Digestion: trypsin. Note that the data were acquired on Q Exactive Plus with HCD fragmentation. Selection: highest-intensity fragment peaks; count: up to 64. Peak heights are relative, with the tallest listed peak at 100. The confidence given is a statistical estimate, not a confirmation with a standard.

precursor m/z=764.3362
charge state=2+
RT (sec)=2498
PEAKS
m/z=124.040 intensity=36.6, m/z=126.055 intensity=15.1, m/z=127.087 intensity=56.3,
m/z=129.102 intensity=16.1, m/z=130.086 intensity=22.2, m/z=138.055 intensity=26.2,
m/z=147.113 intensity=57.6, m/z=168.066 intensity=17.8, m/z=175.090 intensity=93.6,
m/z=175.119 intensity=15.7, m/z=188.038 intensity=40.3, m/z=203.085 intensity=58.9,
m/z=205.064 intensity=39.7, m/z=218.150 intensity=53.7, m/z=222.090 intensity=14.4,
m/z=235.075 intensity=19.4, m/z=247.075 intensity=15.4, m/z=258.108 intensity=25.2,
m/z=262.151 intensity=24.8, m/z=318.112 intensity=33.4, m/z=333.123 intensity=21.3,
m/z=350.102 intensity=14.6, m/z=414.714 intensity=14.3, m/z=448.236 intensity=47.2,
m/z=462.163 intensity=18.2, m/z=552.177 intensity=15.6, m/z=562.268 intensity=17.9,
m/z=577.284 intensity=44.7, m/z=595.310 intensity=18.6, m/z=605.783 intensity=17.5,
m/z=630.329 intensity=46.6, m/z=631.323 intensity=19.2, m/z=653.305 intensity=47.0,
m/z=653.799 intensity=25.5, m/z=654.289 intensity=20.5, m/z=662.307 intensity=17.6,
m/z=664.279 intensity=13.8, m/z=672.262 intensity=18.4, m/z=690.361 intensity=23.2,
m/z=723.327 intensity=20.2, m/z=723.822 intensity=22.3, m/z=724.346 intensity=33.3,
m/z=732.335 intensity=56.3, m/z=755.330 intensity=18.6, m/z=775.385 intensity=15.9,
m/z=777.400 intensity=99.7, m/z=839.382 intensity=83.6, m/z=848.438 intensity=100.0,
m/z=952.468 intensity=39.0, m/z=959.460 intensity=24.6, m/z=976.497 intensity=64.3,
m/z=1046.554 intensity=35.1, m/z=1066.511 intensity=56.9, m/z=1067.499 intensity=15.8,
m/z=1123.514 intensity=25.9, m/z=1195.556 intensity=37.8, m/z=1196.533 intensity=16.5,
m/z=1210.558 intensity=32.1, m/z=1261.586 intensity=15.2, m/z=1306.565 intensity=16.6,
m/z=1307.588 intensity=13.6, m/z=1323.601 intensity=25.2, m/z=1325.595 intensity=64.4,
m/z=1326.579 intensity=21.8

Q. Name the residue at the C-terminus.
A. That is lysine (K).

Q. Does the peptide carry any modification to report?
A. Yes. To report: oxidation on M5.

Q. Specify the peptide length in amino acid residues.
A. It contains 14 residues.

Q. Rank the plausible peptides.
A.
1) AMDSM[Oxidation]QASLETEAK [firm]

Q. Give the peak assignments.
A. [(129.102, "y(1)-H2O"), (130.086, "y(1)-NH3"), (147.113, "y(1)"), (175.090, "a(2)"), (203.085, "b(2)"), (218.150, "y(2)"), (235.075, "int SM[Oxidation]"), (247.075, "int MD"), (318.112, "b(3)"), (350.102, "int DSM[Oxidation]"), (448.236, "y(4)"), (552.177, "b(5)"), (562.268, "y(10)²⁺"), (577.284, "y(5)"), (605.783, "y(11)²⁺"), (654.289, "y(12)-H2O²⁺"), (690.361, "y(6)"), (732.335, "precursor-CH4SO²⁺"), (755.330, "precursor-H2O²⁺"), (777.400, "y(7)"), (848.438, "y(8)"), (959.460, "y(9)-NH3"), (976.497, "y(9)"), (1123.514, "y(10)"), (1210.558, "y(11)"), (1261.586, "y(12)-CH4SO"), (1307.588, "y(12)-H2O"), (1325.595, "y(12)")]

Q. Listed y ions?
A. y1, y2, y4, y5, y6, y7, y8, y9, y10, y11 and y12.

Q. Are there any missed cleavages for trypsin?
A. There are none.

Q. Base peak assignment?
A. Peak at m/z 848.438, assigned y(8): the last 8 residues (ASLETEAK), charge 1+.

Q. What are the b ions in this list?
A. b2, b3 and b5.